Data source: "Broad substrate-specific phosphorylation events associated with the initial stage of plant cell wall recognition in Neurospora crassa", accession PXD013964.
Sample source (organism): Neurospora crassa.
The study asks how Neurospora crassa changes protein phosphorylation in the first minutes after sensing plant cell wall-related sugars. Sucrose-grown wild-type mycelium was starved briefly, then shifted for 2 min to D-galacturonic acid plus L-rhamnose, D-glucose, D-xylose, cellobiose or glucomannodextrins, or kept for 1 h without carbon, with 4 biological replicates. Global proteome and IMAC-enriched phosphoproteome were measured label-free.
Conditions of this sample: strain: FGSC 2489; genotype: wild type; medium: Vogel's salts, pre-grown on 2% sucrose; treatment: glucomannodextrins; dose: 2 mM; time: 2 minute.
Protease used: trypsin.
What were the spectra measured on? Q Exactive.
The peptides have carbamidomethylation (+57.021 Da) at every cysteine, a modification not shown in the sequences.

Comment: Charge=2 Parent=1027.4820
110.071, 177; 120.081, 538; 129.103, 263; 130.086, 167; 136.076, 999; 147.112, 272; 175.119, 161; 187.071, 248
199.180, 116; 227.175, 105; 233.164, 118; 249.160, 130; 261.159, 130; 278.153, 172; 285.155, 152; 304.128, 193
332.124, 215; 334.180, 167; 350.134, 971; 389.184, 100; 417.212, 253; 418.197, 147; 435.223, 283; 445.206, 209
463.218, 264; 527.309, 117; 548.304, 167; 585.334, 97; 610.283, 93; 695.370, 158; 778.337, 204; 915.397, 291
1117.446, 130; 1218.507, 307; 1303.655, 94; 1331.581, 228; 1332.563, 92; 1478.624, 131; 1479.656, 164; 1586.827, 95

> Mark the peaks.
147.112 -> y1 +K; 278.153 -> y2 +M; 778.337 -> y7; 915.397 -> y8 +H; 1117.446 -> y10 +SD; 1218.507 -> y11 +T; 1331.581 -> y12 +I; 187.071 -> b2 +EG; 350.134 -> b3 +Y; 463.218 -> b4 +I; 129.103 -> y1-H2O; 130.086 -> y1-NH3; 389.184 -> y3-H2O; 332.124 -> b3-H2O; 445.206 -> b4-H2O; 435.223 -> a4; 199.180 -> int. IL-CO; 227.175 -> int. IL; 233.164 -> int. LF-CO; 261.159 -> int. LF; 110.071 -> H immonium; 120.081 -> F immonium; 136.076 -> Y immonium

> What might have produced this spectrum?
EGYILFITSDHGNAEEMK
ID confidence: confident, 99%

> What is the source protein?
2,3-bisphosphoglycerate-independent phosphoglycerate mutase (emp-6, Q7S5B2), residues 439 to 456.

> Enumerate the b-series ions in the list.
b2, b3 and b4.

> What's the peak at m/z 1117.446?
At m/z 1117.446: y10, corresponding to the last 10 residues (SDHGNAEEMK), charge 1+.

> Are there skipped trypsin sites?
No, none.